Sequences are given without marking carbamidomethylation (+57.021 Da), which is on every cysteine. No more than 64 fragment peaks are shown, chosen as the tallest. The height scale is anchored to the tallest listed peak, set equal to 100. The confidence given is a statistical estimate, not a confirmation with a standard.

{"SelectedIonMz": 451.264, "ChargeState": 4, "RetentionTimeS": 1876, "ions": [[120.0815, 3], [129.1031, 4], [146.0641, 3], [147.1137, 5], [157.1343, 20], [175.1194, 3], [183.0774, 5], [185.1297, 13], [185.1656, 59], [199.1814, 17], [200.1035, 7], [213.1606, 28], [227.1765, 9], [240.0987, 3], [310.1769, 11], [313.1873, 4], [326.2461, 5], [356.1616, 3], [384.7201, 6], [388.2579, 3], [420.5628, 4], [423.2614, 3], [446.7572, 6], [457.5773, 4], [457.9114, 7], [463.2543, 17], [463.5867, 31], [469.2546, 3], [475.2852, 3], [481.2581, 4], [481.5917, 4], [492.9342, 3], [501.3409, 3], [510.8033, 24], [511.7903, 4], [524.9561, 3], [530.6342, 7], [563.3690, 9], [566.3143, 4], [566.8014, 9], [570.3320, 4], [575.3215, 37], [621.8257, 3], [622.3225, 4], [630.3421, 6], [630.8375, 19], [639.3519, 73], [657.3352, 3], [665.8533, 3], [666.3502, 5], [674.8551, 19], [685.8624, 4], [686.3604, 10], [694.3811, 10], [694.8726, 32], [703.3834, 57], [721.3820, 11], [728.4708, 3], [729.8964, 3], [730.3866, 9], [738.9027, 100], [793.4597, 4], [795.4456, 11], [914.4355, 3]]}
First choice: VLLAQQEARTEFLRK (firm)
Modifications: none; Cleavages seen: 10 of 14; Protein: Leukocyte receptor cluster member 1 (LENG1, Q96BZ8); Organism: Homo sapiens; Neutral mass: 1801.027 Da; Order taken from the database: V1-L2, T10-E11, F12-R14
Explained peaks: 738.9027: y12++ | 639.3519: y10++ | 185.1656: a2 | 703.3834: y11++ | 575.3215: y9++ | 694.8726: y11-NH3++ | 213.1606: b2 | 510.8033: y8++ | 157.1343: internal LA-CO | 630.8375: y10-NH3++ | 199.1814: internal LL-CO | 185.1297: internal LA | 795.4456: y13++ | 694.3811: y11-H2O++ | 227.1765: internal LL | 563.3690: y4 | 730.3866: y12-NH3++ | 530.6342: y13+++ | 200.1035: internal AQ | 446.7572: prec-H2O++++ | 147.1137: y1 | 326.2461: b3 | 313.1873: internal LAQ | 566.3143: y9-H2O++ | 129.1031: y1-H2O | 793.4597: y6 | 120.0815: imm. F | 469.2546: y11+++ | 729.8964: y12-H2O++ | 475.2852: y7++ | 492.9342: y12+++

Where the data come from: Origin (species): Homo sapiens. The proteins underwent trypsin digestion. Fragmentation type: HCD.